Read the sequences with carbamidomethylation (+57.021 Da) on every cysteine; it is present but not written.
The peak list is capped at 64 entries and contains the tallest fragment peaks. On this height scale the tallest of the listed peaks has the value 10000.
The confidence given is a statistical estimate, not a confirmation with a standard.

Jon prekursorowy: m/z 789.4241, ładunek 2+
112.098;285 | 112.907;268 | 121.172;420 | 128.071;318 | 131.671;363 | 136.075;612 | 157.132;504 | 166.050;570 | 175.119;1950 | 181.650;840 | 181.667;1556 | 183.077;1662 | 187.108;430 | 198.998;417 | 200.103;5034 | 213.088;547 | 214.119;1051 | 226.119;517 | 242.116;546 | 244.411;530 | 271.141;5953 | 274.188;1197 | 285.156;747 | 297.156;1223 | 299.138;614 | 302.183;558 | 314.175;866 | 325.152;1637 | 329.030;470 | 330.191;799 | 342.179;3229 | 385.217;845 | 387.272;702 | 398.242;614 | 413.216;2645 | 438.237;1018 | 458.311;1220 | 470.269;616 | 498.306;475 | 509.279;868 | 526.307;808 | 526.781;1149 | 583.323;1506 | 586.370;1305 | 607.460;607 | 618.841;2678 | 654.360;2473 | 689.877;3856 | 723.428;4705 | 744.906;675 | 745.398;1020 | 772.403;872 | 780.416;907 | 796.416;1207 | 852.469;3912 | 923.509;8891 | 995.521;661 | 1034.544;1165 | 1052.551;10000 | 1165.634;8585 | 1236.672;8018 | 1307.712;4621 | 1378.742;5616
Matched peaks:
y(1)	175.119
b(2)-NH3	183.077
b(2)	200.103
internal-AAA	214.119
b(3)	271.141
y(2)	274.188
b(4)-NH3	325.152
b(4)	342.179
y(3)	387.272
b(5)	413.216
y(4)	458.311
b(6)-NH3	509.279
y(9)^2	526.781
y(10)^2	583.323
y(5)	586.370
y(11)^2	618.841
y(12)^2	654.360
y(13)^2	689.877
y(6)	723.428
y(14)-H2O^2	744.906
y(14)-NH3^2	745.398
precursor-H2O^2	780.416
y(7)	852.469
y(8)	923.509
y(9)-H2O	1034.544
y(9)	1052.551
y(10)	1165.634
y(11)	1236.672
y(12)	1307.712
y(13)	1378.742
Call: AQAAALEAEHQAIVR
Conf.: 0.99
Alternatives: none
Modifications: none
Elemental formula: C67H112N22O22
Monoisotopic mass: 1576.8322 Da
Mass error: +0.9 ppm
Matched intensity: 82%
Backbone bonds with an ion: 13 of 14
From protein: ESAT-6-like protein (A4S10_04114, A0A0E8NK05)
Organism: Mycobacterium tuberculosis
Neutral mass: 1576.834 Da

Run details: Sample organism: Mycobacterium tuberculosis H37Rv. Digestion of the proteins employed trypsin. These spectra were measured on Orbitrap Eclipse.